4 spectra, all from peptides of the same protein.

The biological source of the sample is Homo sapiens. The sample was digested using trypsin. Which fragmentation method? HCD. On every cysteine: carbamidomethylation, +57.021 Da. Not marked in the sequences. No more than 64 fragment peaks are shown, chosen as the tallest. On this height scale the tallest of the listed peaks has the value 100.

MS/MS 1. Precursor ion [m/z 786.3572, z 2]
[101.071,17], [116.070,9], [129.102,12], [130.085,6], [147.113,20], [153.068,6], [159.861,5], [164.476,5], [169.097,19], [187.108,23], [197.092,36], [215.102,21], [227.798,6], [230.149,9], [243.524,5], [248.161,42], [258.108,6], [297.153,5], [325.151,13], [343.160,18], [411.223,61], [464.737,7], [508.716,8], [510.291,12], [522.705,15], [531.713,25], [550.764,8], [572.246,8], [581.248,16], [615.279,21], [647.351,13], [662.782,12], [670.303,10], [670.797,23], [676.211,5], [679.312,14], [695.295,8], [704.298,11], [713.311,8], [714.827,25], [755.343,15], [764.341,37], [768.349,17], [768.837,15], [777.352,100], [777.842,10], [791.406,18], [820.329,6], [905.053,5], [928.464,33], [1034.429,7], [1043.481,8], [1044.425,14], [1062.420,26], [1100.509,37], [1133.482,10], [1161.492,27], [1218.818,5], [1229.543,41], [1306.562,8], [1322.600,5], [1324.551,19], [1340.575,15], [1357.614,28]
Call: [Acetyl]-TAQEGDHGSHVYTK
Certainty: very high
Annotated peaks: 101.071 imm. Q, 116.070 a1, 129.102 y1-H2O, 130.085 y1-NH3, 147.113 y1, 187.108 a2, 197.092 b2-H2O, 215.102 b2, 230.149 y2-H2O, 248.161 y2, 258.108 internal QE, 325.151 b3-H2O, 343.160 b3, 411.223 y3, 464.737 y8++, 510.291 y4, 522.705 b10-H2O++, 531.713 b10++, 550.764 y10++, 572.246 b11-H2O++, 581.248 b11++, 615.279 y11++, 647.351 y5, 662.782 b12++, 670.303 y12-H2O++, 670.797 y12-NH3++, 679.312 y12++, 704.298 b13-H2O++, 713.311 b13++, 714.827 y13++, 777.352 precursor-H2O++, 777.842 precursor-NH3++, 791.406 y7, 820.329 b8-H2O, 928.464 y8, 1034.429 a10, 1043.481 y9, 1044.425 b10-H2O, 1062.420 b10, 1100.509 y10, 1161.492 b11, 1229.543 y11, 1306.562 b12-H2O, 1324.551 b12, 1340.575 y12-NH3, 1357.614 y12

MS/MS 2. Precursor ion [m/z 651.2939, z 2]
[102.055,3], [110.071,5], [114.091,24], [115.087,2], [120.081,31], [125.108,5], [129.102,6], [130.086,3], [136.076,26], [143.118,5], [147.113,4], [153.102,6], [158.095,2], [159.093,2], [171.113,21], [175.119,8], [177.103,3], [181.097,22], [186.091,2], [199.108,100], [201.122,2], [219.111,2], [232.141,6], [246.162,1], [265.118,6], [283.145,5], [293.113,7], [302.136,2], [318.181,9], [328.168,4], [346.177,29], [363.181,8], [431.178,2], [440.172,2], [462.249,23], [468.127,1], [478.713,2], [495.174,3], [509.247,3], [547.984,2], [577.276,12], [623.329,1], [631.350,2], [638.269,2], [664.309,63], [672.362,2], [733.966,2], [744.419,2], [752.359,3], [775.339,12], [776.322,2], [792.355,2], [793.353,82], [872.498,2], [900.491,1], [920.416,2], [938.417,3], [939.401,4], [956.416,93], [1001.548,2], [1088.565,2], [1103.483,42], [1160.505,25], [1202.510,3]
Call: [Acetyl]-VGFYESDVMGR
Certainty: very high
Annotated peaks: 102.055 imm. E, 114.091 a1, 120.081 imm. F, 136.076 imm. Y, 158.095 y1-NH3, 171.113 a2, 175.119 y1, 181.097 b2-H2O, 199.108 b2, 232.141 y2, 265.118 internal YE-CO, 293.113 internal YE, 302.136 internal SDV, 318.181 a3, 328.168 b3-H2O, 346.177 b3, 363.181 y3, 431.178 internal ESDV, 462.249 y4, 478.713 y8++, 495.174 internal YESD, 577.276 y5, 664.309 y6, 775.339 y7-H2O, 776.322 y7-NH3, 793.353 y7, 939.401 b8, 956.416 y8, 1103.483 y9, 1160.505 y10
Likely interfering peptide: HATALEELSEQLEQAKR [z=3] - 631.350 y5, 752.359 b7, 872.498 y7, 1088.565 y9

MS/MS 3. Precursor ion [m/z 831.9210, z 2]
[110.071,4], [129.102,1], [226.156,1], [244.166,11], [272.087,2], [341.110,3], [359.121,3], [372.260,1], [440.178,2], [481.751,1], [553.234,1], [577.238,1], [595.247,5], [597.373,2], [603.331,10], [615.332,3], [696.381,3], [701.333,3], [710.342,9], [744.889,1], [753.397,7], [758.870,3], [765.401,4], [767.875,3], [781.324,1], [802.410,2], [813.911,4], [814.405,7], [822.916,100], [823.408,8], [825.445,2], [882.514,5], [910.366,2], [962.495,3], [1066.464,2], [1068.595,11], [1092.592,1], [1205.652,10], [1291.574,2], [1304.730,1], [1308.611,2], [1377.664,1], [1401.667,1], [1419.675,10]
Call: [Acetyl]-DNSVHWERPQKPK
Certainty: very high
Annotated peaks: 110.071 imm. H, 129.102 y1-H2O, 226.156 y2-H2O, 244.166 y2, 272.087 b2, 341.110 b3-H2O, 359.121 b3, 372.260 y3, 440.178 b4-H2O, 577.238 b5-H2O, 595.247 b5, 597.373 y5, 603.331 y9++, 696.381 y11++, 701.333 b11-H2O++, 710.342 b11++, 744.889 y12-NH3++, 753.397 y12++, 758.870 b12++, 781.324 b6, 822.916 precursor-H2O++, 823.408 precursor-NH3++, 882.514 y7, 910.366 b7, 1066.464 b8, 1068.595 y8, 1205.652 y9, 1291.574 b10, 1304.730 y10, 1401.667 b11-H2O, 1419.675 b11

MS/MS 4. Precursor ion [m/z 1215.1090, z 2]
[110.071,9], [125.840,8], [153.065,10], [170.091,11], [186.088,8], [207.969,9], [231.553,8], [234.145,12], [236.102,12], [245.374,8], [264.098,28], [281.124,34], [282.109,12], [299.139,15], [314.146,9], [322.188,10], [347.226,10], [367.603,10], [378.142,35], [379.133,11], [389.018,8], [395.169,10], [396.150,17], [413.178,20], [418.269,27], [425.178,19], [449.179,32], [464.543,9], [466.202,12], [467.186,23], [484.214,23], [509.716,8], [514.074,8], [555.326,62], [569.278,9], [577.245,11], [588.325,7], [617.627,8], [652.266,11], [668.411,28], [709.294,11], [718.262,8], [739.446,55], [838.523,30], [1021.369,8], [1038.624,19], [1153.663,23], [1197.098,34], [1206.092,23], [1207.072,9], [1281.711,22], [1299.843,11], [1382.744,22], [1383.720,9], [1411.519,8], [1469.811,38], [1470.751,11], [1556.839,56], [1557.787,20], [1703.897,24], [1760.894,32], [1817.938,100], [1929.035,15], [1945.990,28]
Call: [Acetyl]-QQNAQGGFSSTQDTVVALHALSK
Certainty: very high
Annotated peaks: 110.071 imm. H, 186.088 internal NA, 234.145 y2, 281.124 b2-H2O, 282.109 b2-NH3, 299.139 b2, 314.146 internal QNA, 322.188 internal ALH, 347.226 y3, 395.169 b3-H2O, 396.150 b3-NH3, 413.178 b3, 418.269 y4, 466.202 b4-H2O, 467.186 b4-NH3, 484.214 b4, 555.326 y5, 652.266 b6-NH3, 668.411 y6, 709.294 b7-NH3, 739.446 y7, 838.523 y8, 1038.624 y10, 1153.663 y11, 1206.092 precursor-H2O++, 1281.711 y12, 1382.744 y13, 1469.811 y14, 1556.839 y15, 1703.897 y16, 1760.894 y17, 1817.938 y18, 1945.990 y19

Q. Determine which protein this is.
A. Alpha-2-macroglobulin (A2M, P01023).

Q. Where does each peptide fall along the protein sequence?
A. VGFYESDVMGR (705-715), TAQEGDHGSHVYTK (1134-1147), DNSVHWERPQKPK (1178-1190), QQNAQGGFSSTQDTVVALHALSK (1241-1263).

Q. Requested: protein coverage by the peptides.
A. Covered residues: 61/1474 (4%).